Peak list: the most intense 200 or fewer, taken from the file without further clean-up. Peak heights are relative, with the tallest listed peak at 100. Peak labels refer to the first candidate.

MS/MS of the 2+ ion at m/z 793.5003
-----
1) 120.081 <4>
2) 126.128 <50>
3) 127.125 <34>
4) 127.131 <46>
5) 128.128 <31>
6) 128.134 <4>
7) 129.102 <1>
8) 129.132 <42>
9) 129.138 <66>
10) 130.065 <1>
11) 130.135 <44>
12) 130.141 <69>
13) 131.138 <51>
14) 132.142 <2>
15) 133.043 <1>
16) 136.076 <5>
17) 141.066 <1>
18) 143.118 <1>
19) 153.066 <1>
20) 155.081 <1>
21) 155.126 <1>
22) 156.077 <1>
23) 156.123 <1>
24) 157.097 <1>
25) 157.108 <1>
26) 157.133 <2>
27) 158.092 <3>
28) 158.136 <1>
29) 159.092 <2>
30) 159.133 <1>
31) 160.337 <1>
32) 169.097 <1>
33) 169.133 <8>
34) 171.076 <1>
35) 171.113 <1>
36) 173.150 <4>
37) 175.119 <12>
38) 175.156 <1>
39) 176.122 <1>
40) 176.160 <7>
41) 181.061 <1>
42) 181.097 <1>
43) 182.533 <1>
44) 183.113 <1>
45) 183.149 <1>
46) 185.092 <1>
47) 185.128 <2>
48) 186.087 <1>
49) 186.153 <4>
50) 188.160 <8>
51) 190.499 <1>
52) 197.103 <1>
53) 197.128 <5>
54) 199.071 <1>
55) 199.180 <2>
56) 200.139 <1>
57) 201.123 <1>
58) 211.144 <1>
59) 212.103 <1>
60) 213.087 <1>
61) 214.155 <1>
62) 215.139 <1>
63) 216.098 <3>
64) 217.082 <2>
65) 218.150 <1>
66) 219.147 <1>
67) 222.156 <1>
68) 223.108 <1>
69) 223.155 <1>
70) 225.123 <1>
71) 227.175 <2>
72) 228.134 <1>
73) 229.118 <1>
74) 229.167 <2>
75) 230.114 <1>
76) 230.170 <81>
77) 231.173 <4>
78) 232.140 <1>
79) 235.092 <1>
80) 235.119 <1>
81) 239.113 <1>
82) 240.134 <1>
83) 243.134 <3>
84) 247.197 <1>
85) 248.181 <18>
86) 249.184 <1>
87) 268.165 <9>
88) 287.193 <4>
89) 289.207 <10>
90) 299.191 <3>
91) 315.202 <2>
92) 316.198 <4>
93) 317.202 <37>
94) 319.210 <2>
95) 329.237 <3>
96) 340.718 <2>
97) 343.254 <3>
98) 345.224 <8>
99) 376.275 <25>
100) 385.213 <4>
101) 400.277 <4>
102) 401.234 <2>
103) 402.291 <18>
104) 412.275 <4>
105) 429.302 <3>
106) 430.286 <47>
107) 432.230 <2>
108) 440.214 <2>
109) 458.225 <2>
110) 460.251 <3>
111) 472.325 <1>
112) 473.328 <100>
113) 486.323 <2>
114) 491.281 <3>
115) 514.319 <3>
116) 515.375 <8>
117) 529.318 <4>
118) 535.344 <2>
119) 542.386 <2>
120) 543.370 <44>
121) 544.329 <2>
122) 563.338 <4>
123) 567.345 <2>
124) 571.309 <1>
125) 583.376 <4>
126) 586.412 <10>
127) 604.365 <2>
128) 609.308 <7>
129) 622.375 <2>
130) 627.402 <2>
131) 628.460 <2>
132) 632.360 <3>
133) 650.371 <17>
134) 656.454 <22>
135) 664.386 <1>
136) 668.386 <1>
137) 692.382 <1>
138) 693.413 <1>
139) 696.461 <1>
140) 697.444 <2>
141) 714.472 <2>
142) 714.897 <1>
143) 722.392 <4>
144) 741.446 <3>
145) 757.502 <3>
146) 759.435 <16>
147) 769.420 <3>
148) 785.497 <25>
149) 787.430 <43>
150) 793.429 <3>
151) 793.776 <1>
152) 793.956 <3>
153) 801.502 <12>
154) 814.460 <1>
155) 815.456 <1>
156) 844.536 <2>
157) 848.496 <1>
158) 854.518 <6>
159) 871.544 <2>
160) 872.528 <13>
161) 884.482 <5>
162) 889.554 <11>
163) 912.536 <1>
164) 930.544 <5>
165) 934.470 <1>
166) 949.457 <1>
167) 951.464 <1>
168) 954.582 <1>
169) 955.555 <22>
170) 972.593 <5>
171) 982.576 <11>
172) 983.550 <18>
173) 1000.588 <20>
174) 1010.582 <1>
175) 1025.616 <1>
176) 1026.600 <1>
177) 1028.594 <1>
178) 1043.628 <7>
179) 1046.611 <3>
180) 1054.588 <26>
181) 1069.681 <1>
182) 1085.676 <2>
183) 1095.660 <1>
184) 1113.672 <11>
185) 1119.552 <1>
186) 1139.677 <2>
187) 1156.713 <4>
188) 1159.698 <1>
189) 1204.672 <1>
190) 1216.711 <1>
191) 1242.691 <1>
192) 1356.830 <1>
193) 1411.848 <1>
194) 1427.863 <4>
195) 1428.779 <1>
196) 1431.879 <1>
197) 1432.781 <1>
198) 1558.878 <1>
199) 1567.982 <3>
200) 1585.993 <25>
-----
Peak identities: 376.275 = y(1), 473.328 = y(2), 586.412 = y(3), 714.472 = y(4), 801.502 = y(5), 930.544 = y(6), 1043.628 = y(7), 1156.713 = y(8), 317.202 = b(1), 430.286 = b(2), 543.370 = b(3), 656.454 = b(4), 785.497 = b(5), 872.528 = b(6), 1000.588 = b(7), 1113.672 = b(8), 696.461 = y(4)-H2O, 697.444 = y(4)-NH3, 912.536 = y(6)-H2O, 1025.616 = y(7)-H2O, 1026.600 = y(7)-NH3, 1139.677 = y(8)-NH3, 412.275 = b(2)-H2O, 854.518 = b(6)-H2O, 982.576 = b(7)-H2O, 1095.660 = b(8)-H2O, 289.207 = a(1), 402.291 = a(2), 515.375 = a(3), 628.460 = a(4), 757.502 = a(5), 844.536 = a(6), 972.593 = a(7), 1085.676 = a(8), 1585.993 = parent, 183.149 = int. LP-CO, 199.071 = int. ES-H2O, 199.180 = int. II-CO, 211.144 = int. LP, 215.139 = int. LE-CO, 216.098 = int. SQ, 217.082 = int. ES, 225.123 = int. LE-H2O, 227.175 = int. II, 243.134 = int. LE, 458.225 = int. LESQ, 230.170 = whole tag, 126.128 = reporter ion, 127.125 = reporter ion, 127.131 = reporter ion, 128.128 = reporter ion, 128.134 = reporter ion, 129.132 = reporter ion, 129.138 = reporter ion, 130.135 = reporter ion, 130.141 = reporter ion, 131.138 = reporter ion, 132.142 = reporter ion M+1, 231.173 = whole tag M+1
ID: [+229.1629]-SIILESQLPK[+229.1629]
Probability: 99%
Modifications: a TMT 6/10/11-plex tag on the N-terminus and a TMT 6/10/11-plex tag on K10
Molecular formula: C67[13C]8H130N14[15N]2O20
Mass error: +0.3 ppm
Explained intensity: 71%
Cleavages seen: 9 of 9
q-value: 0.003
Stretches of unproven order: none

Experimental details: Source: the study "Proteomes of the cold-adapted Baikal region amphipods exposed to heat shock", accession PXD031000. Protease for the digest: trypsin. Measured on Q Exactive. Note that fragments of known charge are reported as if singly charged.